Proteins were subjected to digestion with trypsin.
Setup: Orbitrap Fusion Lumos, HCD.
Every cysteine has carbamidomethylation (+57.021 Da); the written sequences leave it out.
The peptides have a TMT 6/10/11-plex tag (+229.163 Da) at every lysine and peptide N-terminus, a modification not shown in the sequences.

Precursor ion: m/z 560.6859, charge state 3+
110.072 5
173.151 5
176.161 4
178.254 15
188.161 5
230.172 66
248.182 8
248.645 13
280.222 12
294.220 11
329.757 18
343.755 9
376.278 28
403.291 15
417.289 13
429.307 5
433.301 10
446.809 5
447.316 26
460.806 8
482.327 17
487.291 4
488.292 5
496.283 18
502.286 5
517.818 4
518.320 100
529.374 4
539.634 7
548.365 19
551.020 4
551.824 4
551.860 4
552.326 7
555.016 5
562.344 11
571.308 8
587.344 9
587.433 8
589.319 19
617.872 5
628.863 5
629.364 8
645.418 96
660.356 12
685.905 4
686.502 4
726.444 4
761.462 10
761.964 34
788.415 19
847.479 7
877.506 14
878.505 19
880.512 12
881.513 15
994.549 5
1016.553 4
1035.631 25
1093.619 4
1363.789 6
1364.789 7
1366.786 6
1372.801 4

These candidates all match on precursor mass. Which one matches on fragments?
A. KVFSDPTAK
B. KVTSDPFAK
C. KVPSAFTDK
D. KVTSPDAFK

KVFSDPTAK, listed as A.

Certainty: 99%
What each peak is: {"b5(2+)": 518.320, "y4": 645.418, "whole tag": 230.172, "y1": 376.278, "y2": 447.316, "b5": 1035.631, "y3": 548.365, "b3(2+)": 417.289, "b1(2+)": 294.220, "b2(2+)": 343.755, "b1": 587.433, "b4(2+)": 460.806, "y6": 847.479, "parent-NH3(3+)": 555.016, "y2-H2O": 429.307, "y7": 994.549, "b2": 686.502, "y8": 1093.619}